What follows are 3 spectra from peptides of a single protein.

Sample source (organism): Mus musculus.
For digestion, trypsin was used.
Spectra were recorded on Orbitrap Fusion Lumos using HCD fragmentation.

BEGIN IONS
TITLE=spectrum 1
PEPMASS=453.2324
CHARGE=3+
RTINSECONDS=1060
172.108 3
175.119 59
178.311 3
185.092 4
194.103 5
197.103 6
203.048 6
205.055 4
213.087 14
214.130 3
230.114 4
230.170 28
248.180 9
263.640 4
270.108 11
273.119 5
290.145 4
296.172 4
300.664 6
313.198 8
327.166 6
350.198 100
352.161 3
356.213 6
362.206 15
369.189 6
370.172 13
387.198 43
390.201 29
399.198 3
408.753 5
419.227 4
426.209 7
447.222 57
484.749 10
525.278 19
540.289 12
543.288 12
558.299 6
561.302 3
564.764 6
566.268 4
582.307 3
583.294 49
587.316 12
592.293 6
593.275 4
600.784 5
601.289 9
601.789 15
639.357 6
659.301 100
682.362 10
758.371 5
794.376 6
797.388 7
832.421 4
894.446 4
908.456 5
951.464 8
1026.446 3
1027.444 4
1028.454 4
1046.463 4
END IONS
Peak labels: 175.119 = y1; 290.145 = y2; 387.198 = y3; 194.103 = y3^2; 300.664 = y5^2; 350.198 = y6^2; 484.749 = y9^2; 390.201 = b1; 447.222 = b2; 659.301 = b4; 758.371 = b5; 592.293 = b9^2; 273.119 = y2-NH3; 369.189 = y3-H2O; 370.172 = y3-NH3; 263.640 = y4-NH3^2; 582.307 = y5-H2O; 583.294 = y5-NH3; 682.362 = y6-NH3; 399.198 = y7-NH3^2; 894.446 = y8-NH3; 951.464 = y9-NH3; 797.388 = b6-H2O; 362.206 = a1; 419.227 = a2; 185.092 = internal PD-CO; 213.087 = internal PD; 214.130 = internal GR; 270.108 = internal GPD; 313.198 = internal VGR; 426.209 = internal GRPD; 525.278 = internal PDVGR; 230.170 = cleaved tag
Possible peptides: {"(+229.16)-C(+57.02)GPDVGRPDR": 0.99}

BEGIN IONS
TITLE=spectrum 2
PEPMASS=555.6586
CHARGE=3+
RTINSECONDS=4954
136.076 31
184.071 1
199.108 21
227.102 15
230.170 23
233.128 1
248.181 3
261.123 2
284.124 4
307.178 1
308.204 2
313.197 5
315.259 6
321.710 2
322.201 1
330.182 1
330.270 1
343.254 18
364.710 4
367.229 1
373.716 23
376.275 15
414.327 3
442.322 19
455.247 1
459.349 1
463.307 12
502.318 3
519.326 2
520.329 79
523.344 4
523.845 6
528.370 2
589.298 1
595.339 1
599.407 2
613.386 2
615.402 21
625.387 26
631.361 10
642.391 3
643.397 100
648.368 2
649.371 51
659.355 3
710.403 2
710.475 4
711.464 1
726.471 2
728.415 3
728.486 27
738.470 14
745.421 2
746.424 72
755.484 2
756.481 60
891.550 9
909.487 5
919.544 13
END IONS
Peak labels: 376.275 = y1; 463.307 = y2; 520.329 = y3; 649.371 = y4; 746.424 = y5; 373.716 = y5^2; 909.487 = y6; 455.247 = y6^2; 343.254 = b1; 442.322 = b2; 643.397 = b4; 756.481 = b5; 919.544 = b6; 502.318 = y3-H2O; 631.361 = y4-H2O; 728.415 = y5-H2O; 364.710 = y5-H2O^2; 625.387 = b4-H2O; 738.470 = b5-H2O; 315.259 = a1; 414.327 = a2; 528.370 = a3; 615.402 = a4; 728.486 = a5; 891.550 = a6; 199.108 = internal PE-CO; 227.102 = internal PE; 233.128 = internal YP-CO; 261.123 = internal YP; 284.124 = internal PEG; 136.076 = imm Y; 230.170 = cleaved tag
Possible peptides: {"(+229.16)-LVNSLYPEGSK(+229.16)": 0.99}

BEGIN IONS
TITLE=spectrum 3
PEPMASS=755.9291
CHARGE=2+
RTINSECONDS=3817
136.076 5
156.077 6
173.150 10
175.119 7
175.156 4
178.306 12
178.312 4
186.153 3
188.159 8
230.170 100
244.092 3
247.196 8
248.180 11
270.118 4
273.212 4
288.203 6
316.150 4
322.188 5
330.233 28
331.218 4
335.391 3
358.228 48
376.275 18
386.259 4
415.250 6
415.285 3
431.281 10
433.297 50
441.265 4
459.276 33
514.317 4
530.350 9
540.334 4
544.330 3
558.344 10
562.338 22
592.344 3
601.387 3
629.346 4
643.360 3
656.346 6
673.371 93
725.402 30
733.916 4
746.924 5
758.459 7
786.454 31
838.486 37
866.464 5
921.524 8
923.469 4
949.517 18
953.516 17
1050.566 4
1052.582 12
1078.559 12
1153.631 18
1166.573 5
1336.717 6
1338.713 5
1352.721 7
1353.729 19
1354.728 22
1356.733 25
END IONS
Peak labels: 376.275 = y1; 433.297 = y2; 562.338 = y3; 725.402 = y4; 838.486 = y5; 953.516 = y6; 1052.582 = y7; 1153.631 = y8; 358.228 = b1; 459.276 = b2; 558.344 = b3; 673.371 = b4; 786.454 = b5; 949.517 = b6; 1078.559 = b7; 415.285 = y2-H2O; 544.330 = y3-H2O; 441.265 = b2-H2O; 540.334 = b3-H2O; 656.346 = b4-NH3; 330.233 = a1; 431.281 = a2; 530.350 = a3; 758.459 = a5; 921.524 = a6; 1050.566 = a7; 746.924 = prec-H2O^2; 316.150 = internal TVD; 136.076 = imm Y; 230.170 = cleaved tag
Possible peptides: {"(+229.16)-QTVDLYEGK(+229.16)": 0.99}

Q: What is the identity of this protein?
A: Transgelin (Tagln, P37804).

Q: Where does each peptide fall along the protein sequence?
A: CGPDVGRPDR (38-47), LVNSLYPEGSK (65-75), QTVDLYEGK (113-121).

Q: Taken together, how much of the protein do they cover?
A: They account for 30 of the protein's 201 residues (15%).